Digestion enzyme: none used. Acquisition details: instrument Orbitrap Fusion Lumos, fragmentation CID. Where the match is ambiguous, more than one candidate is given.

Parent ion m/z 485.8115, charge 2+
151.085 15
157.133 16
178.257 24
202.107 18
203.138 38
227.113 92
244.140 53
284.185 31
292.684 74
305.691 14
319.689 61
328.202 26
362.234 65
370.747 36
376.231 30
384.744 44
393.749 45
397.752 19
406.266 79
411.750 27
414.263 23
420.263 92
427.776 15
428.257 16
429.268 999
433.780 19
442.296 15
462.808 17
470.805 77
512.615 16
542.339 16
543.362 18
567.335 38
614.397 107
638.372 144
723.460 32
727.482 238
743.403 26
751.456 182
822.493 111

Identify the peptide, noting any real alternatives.
SRIARALAL
Confidence: 99%
Next best: -

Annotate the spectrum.
203.138 is y2, 227.113 is b2-NH3, 244.140 is b2, 292.684 is b5++, 319.689 is b6-NH3++, 328.202 is b6++, 376.231 is b7-NH3++, 384.744 is b7++, 411.750 is b8-NH3++, 420.263 is b8++, 428.257 is b4, 433.780 is y8-NH3++, 442.296 is y8++, 543.362 is y5, 567.335 is b5-NH3, 614.397 is y6, 638.372 is b6-NH3, 727.482 is y7, 751.456 is b7-NH3, 822.493 is b8-NH3

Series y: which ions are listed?
y2, y5, y6, y7 and y8.

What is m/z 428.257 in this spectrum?
Ion: b4. m/z: 428.257. Corresponds to the first 4 residues (SRIA), charge 1+.